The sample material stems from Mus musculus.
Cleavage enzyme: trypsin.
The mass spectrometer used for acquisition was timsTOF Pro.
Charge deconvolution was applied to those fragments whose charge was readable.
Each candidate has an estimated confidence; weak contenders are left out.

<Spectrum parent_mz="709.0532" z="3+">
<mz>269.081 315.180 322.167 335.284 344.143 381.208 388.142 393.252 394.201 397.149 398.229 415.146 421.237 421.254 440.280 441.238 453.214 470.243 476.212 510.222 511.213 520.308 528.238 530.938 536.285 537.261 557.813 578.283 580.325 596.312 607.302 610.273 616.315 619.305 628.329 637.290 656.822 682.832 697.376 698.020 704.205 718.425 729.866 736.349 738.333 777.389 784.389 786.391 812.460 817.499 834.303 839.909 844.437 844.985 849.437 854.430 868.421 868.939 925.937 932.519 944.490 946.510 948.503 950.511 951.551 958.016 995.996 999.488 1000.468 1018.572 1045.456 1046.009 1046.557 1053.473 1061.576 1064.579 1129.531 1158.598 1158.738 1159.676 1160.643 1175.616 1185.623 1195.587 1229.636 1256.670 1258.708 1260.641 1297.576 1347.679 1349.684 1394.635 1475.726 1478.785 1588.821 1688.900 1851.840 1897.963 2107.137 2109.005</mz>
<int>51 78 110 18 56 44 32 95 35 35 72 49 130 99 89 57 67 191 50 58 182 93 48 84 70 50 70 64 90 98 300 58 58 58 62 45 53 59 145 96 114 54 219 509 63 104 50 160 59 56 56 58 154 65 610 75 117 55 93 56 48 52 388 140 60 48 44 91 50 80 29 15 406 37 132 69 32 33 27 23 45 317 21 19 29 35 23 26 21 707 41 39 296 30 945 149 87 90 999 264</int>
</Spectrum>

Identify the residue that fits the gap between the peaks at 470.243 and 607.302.
Gap of 137.059 observed, consistent with residue mass 137.059 for histidine (H).

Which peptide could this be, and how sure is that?
* QPLVVLQGN(deam)NIVLEHHASR, 90%

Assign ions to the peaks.
1588.821 [y14]; 1347.679 [y12]; 849.437 [y7]; 736.349 [y6]; 1046.557 [b10-H2O]; 948.503 [y8]; 1175.616 [y10]; 607.302 [y5]; 1475.726 [y13]; 729.866 [y13-NH3++]; 470.243 [y4]; 786.391 [y14-NH3++]; 844.437 [y15++]; 950.511 [y17++]; 1061.576 [y9]; 421.237 [b4-NH3]; 520.308 [b5-NH3]; 315.180 [y3-H2O]; 1064.579 [b10]; 453.214 [y4-NH3]; 932.519 [b17++]; 817.499 [b8-H2O]; 1160.643 [b11-NH3]; 1158.598 [y10-NH3]; 1258.708 [b12-H2O]

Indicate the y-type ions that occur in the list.
y4, y5, y6, y7, y8, y9, y10, y12, y13, y14, y15 and y17.

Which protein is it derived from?
Basement membrane-specific heparan sulfate proteoglycan core protein (Hspg2, Q05793), residues 1027 to 1045.